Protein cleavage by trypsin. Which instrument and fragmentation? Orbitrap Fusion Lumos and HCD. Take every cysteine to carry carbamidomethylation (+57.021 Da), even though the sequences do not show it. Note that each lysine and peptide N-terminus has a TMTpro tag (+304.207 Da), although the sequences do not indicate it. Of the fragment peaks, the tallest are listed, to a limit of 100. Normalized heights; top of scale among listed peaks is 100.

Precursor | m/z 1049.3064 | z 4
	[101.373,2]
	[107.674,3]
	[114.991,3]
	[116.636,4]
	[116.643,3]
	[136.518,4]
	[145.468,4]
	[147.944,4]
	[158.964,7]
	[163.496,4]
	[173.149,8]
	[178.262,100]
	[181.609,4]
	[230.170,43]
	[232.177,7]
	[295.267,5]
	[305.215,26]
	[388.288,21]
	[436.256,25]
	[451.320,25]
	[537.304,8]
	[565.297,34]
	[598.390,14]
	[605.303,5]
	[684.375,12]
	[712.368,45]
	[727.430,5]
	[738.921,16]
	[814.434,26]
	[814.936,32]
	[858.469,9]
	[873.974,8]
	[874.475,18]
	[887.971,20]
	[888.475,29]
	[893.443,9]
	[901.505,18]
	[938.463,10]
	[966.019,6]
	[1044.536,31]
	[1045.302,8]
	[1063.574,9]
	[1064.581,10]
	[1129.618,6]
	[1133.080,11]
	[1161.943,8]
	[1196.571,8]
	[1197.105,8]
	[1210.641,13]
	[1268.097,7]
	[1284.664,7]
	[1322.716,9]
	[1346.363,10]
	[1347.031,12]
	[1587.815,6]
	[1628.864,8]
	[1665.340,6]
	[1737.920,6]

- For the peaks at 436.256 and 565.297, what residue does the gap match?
  Here the gap is 129.041, a match for glutamate (E) with its residue mass of 129.043.

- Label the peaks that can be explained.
  305.215 = tag ion, 436.256 = b1, 451.320 = y1, 537.304 = a2, 565.297 = b2, 598.390 = y2, 684.375 = a3, 712.368 = b3, 727.430 = y3, 738.921 = y7++, 814.434 = b8++, 814.936 = b8++ 13C, 858.469 = y4, 887.971 = b9++, 888.475 = b9++ 13C, 901.505 = y10++, 938.463 = b5, 966.019 = y11++, 1044.536 = y6, 1063.574 = internal PEQEKF, 1064.581 = internal PEQEKF 13C, 1197.105 = b15++, 1210.641 = y16++, 1628.864 = y20++

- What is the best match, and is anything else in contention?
  MEFPEQEKFPSSFAEPLDKGEMEFK (confident)

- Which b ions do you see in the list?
  b1, b2, b3, b5, b8, b9 and b15.